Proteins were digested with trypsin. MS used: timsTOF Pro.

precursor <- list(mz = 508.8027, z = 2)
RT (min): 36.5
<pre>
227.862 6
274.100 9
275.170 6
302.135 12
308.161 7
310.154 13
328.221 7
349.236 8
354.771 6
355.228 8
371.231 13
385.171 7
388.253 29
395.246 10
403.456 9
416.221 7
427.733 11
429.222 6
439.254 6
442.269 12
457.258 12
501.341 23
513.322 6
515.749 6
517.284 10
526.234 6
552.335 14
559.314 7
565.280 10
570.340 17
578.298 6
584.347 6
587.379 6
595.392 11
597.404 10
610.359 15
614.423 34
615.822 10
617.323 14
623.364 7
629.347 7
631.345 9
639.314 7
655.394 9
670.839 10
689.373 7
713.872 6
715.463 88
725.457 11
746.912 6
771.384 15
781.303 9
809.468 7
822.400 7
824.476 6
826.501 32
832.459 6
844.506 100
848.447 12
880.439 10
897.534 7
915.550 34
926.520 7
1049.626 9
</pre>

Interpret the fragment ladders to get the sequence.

From precursor m/z 508.8027 and charge 2+, the neutral mass comes to 1015.591 Da.

y ions, from the C-terminus, starting at water plus a proton (19.018):
y2 275.170: +256.152 = perhaps K + Q (order unknown)
y3 388.253: +113.083 = L/I
y4 501.341: +113.088 = L/I
y5 614.423: +113.082 = L/I
y6 715.463: +101.040 = T
y7 844.506: +129.043 = E
y8 915.550: +71.044 = A
What remains between the final y ion and the whole peptide (MH+)? 101.05 = T

b ions read from the N-terminal end; the starting point is a proton (1.007):
b? 302.135: +301.128 = a gap, left open
b? 629.347: +327.212 = a gap, left open
Remaining mass between the last b ion and MH+ - H2O: 369.24 = a gap, left open

Putting the steps together: TAETLLL[gap 256.152]. This is not a full sequence. Mass does not tell L from I, so L stands for either.

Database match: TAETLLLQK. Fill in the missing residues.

QK accounts for the 256.152 gap (calc. 256.154).
Calculated mass 1015.591 Da; observed 1015.591 Da.

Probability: 0.99
Annotation: y7 (844.506), y6 (715.463), y5 (614.423), y8 (915.550), y7-H2O (826.501), y3 (388.253), y4 (501.341), y3-NH3 (371.231), b3 (302.135), y5-NH3 (597.404), y6-H2O^2 (349.236), b4-H2O (385.171), int(TLL) (328.221), y8-H2O (897.534), b6 (629.347), y2 (275.170)